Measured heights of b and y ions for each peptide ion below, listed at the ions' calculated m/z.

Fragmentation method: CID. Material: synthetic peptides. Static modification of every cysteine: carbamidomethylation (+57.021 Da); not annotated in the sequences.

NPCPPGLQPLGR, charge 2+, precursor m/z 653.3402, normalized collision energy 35
	212.10	20 b2
	232.14	20 y2
	372.13	210 b3
	419.25	110 y8(2+)
	442.28	170 y4
	467.78	400 y9(2+)
	469.19	20 b4
	547.79	770 y10(2+)
	570.34	60 y5
	596.32	190 y11(2+)
	623.26	10 b6
	683.42	10 y6
	736.34	20 b7
	740.44	30 y7
	837.49	160 y8
	864.40	60 b8
	934.55	1000 y9
	1094.58	60 y10
	1131.56	20 b11

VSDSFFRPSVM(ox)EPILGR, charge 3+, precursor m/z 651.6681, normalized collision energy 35
	187.11	10 b2
	278.18	30 y5(2+)
	302.13	30 b3
	345.22	20 y3
	389.17	60 b4
	416.22	30 y7(2+)
	420.21	20 b7(2+)
	536.24	160 b5
	555.36	130 y5
	557.80	140 y10(2+)
	561.78	60 b10(2+)
	635.30	240 b11(2+)
	683.30	30 b6
	684.40	70 y6
	699.82	120 b12(2+)
	709.38	1000 y12(2+)
	782.92	400 y13(2+)
	804.89	10 b14(2+)
	826.43	320 y14(2+)
	831.44	40 y7
	839.40	100 b7
	883.95	810 y15(2+)
	927.46	290 y16(2+)
	1023.49	10 b9
	1114.59	20 y10
	1122.56	20 b10

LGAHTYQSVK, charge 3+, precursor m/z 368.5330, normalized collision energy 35
	171.11	20 b2
	333.21	20 y3
	363.20	120 y6(2+)
	379.21	10 b4
	431.72	30 y7(2+)
	461.27	40 y4
	467.24	80 y8(2+)
	495.75	1000 y9(2+)
	624.34	10 y5
	725.38	10 y6

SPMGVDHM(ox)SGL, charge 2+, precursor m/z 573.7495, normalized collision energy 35
	185.09	71 b2
	189.12	82 y2
	276.16	59 y3
	280.63	12 y5(2+)
	316.13	82 b3
	362.66	12 b7(2+)
	373.15	118 b4
	387.68	59 y7(2+)
	416.19	35 y8(2+)
	423.19	94 y4
	436.18	177 b8(2+)
	472.22	388 b5
	479.69	365 b9(2+)
	481.71	682 y9(2+)
	508.20	518 b10(2+)
	530.23	647 y10(2+)
	560.25	212 y5
	587.25	118 b6
	675.28	612 y6
	724.31	129 b7
	774.35	212 y7
	831.37	1000 y8
	871.34	177 b8
	958.38	118 b9
	962.41	424 y9
	1015.40	94 b10

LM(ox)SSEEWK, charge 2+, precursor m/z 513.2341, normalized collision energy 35
	261.13	140 b2
	333.19	190 y2
	348.16	40 b3
	435.19	10 b4
	456.69	100 y7(2+)
	462.23	40 y3
	564.23	20 b5
	591.28	30 y4
	678.31	80 y5
	693.28	70 b6
	765.34	1000 y6
	879.36	40 b7
	912.38	70 y7

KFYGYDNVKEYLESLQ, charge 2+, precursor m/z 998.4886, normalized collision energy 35
	347.19	20 y3
	439.23	30 b3
	476.24	30 y4
	496.26	20 b4
	589.32	30 y5
	622.80	20 b10(2+)
	659.32	100 b5
	704.33	20 b11(2+)
	750.86	40 y12(2+)
	752.38	50 y6
	760.87	60 b12(2+)
	774.35	220 b6
	779.38	10 y13(2+)
	825.40	110 b13(2+)
	860.91	80 y14(2+)
	868.91	190 b14(2+)
	881.43	40 y7
	888.39	50 b7
	925.45	1000 b15(2+)
	934.44	80 y15(2+)
	987.46	200 b8
	1009.52	120 y8
	1108.59	30 y9
	1115.55	160 b9
	1222.63	170 y10
	1244.59	120 b10
	1337.66	70 y11
	1407.66	140 b11
	1500.72	20 y12
	1520.74	170 b12
	1557.74	70 y13
	1649.78	120 b13
	1720.81	60 y14
	1736.82	30 b14
	1849.90	20 b15
	1867.87	20 y15

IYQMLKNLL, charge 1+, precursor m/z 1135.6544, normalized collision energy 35
	405.21	90 b3
	487.32	90 y4
	536.25	130 b4
	600.41	120 y5
	649.34	270 b5
	731.45	60 y6
	777.43	90 b6
	859.51	60 y7
	891.48	330 b7
	1004.56	1000 b8
	1022.57	40 y8

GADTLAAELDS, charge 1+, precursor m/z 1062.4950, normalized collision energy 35
	458.22	40 b5
	529.26	90 b6
	534.24	10 y5
	600.30	190 b7
	605.28	50 y6
	718.36	20 y7
	729.34	540 b8
	819.41	20 y8
	842.43	1000 b9
	934.44	10 y9
	957.45	990 b10